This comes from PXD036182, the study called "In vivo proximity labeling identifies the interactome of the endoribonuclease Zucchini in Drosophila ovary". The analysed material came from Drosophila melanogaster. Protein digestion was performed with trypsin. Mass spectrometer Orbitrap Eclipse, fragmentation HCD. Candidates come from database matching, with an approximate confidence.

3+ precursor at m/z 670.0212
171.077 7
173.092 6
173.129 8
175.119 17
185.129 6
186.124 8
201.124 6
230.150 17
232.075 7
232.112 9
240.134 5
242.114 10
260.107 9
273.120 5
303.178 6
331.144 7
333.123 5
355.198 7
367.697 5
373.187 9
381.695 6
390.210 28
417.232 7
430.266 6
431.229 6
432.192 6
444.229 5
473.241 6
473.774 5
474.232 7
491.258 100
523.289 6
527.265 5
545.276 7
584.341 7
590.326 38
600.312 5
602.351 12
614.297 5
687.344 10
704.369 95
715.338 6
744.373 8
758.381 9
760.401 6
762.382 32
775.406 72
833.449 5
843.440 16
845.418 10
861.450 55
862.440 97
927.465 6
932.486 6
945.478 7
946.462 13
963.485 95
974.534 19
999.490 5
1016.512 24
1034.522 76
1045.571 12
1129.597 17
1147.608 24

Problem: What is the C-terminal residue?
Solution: R = arginine.

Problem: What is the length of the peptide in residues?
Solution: A total of 19 residues.

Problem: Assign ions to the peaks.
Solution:
y1: 175.119
y2: 303.178
y3: 390.210
y4: 491.258
y5: 590.326
y6: 704.369
y7: 775.406
y8: 862.440
y9: 963.485
y10: 1034.522
y11: 1147.608
b2: 230.150
b4: 430.266
b6: 602.351
b7: 762.382
b7^2+: 381.695
b8: 861.450
b8^2+: 431.229
b9: 974.534
b10: 1045.571
b10^2+: 523.289
y3-NH3: 373.187
y4-NH3: 474.232
y6-NH3: 687.344
y7-NH3: 758.381
y8-NH3: 845.418
y9-H2O: 945.478
y9-NH3: 946.462
y10-H2O: 1016.512
b6-H2O: 584.341
b7-H2O: 744.373
b8-H2O: 843.440
b11-NH3: 1129.597
internal-TA: 173.092
internal-SI-CO: 173.129
internal-LA: 185.129
internal-SI: 201.124
internal-AC[Carbamidomethyl]: 232.075
internal-C[Carbamidomethyl]V-CO: 232.112
internal-C[Carbamidomethyl]V: 260.107
internal-SAN: 273.120
internal-AC[Carbamidomethyl]V: 331.144
internal-TAC[Carbamidomethyl]: 333.123
internal-TAC[Carbamidomethyl]V: 432.192
internal-AC[Carbamidomethyl]VL: 444.229

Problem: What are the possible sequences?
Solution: TKSITAC[Carbamidomethyl]VLATSANVTSQR (confidence 0.99)